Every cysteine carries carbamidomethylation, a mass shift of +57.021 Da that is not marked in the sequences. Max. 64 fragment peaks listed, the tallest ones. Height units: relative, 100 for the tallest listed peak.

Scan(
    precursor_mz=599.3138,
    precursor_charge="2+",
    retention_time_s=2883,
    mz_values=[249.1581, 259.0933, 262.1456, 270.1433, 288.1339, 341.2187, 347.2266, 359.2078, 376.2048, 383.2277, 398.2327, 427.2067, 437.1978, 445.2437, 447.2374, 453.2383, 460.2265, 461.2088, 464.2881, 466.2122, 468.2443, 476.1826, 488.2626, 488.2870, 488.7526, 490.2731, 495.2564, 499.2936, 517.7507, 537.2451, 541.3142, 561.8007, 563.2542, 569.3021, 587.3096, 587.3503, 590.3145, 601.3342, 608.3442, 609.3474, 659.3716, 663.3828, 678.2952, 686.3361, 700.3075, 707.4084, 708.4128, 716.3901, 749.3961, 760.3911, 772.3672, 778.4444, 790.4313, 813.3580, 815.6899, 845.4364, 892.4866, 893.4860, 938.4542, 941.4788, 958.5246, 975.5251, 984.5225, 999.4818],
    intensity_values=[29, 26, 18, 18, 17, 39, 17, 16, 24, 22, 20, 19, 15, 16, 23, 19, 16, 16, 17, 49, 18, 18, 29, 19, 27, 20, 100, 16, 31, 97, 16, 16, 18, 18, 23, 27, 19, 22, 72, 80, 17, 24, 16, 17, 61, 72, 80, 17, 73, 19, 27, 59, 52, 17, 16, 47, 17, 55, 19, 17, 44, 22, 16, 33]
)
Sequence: GFTNAVLYNAK
Confidence: 99%
Could also be: none in contention
PTMs: none
Theoretical neutral mass: 1196.6190 Da
Explained intensity: 22%
Bonds covered: 5 of 10
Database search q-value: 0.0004
Source protein: Outer membrane receptor proteins, mostly Fe transport (SAMN05444388_113112, A0A1M5UEQ7)
Location: 751-761
Measured neutral mass: 1196.613 Da
Peak annotations: 288.1339 b3-H2O | 488.2626 y9-H2O++ | 495.2564 y4 | 561.8007 y10-H2O++ | 590.3145 precursor-H2O++ | 608.3442 y5 | 707.4084 y6 | 778.4444 y7 | 892.4866 y8 | 975.5251 y9-H2O

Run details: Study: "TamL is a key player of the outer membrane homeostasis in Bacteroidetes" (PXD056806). The sample originates from Flavobacterium johnsoniae. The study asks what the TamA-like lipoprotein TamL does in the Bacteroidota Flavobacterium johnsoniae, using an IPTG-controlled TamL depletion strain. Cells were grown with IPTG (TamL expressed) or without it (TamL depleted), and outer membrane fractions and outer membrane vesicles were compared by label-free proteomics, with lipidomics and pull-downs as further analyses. The sample: medium: CYE medium. For digestion, trypsin was used. What were the spectra measured on? timsTOF Pro.